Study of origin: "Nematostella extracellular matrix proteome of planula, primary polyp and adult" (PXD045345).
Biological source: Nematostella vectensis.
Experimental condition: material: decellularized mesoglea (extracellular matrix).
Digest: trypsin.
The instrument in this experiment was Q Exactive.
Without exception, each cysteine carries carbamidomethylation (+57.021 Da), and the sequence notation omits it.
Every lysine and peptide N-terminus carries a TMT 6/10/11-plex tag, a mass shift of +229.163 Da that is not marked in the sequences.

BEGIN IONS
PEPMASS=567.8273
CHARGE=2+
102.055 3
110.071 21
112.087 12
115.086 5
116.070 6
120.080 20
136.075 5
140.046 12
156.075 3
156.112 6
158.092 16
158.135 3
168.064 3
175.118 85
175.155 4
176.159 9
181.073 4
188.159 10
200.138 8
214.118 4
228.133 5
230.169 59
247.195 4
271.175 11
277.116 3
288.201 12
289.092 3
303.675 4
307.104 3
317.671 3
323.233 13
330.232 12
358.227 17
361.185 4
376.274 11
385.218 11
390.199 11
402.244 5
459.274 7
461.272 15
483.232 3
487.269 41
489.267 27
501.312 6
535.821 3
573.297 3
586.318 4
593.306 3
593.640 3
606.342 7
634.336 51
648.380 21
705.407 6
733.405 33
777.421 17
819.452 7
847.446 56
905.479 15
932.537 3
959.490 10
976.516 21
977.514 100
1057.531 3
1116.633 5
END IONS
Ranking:
1. QEFVNIR (prob. 99%)
Chemical formula: C48[13C]4H84N13[15N]O14
Theoretical neutral mass: 1133.6396 Da
Precursor error: +0.4 ppm
Explained intensity: 60%
Backbone bonds with an ion: 6 of 6
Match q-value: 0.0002
Order not fixed by the main ion series: none
Annotated peaks:
  102.055 E immonium
  112.087 R-NH3 immonium
  120.080 F immonium
  158.092 y1-NH3
  175.118 y1
  200.138 internal NI-CO
  214.118 internal VN
  228.133 internal NI
  230.169 tag ion
  271.175 y2-NH3
  277.116 internal EF
  288.201 y2
  330.232 a1
  358.227 b1
  361.185 internal FVN
  385.218 y3-NH3
  402.244 y3
  459.274 a2
  487.269 b2
  501.312 y4
  606.342 a3
  634.336 b3
  648.380 y5
  705.407 a4
  733.405 b4
  777.421 y6
  819.452 a5
  847.446 b5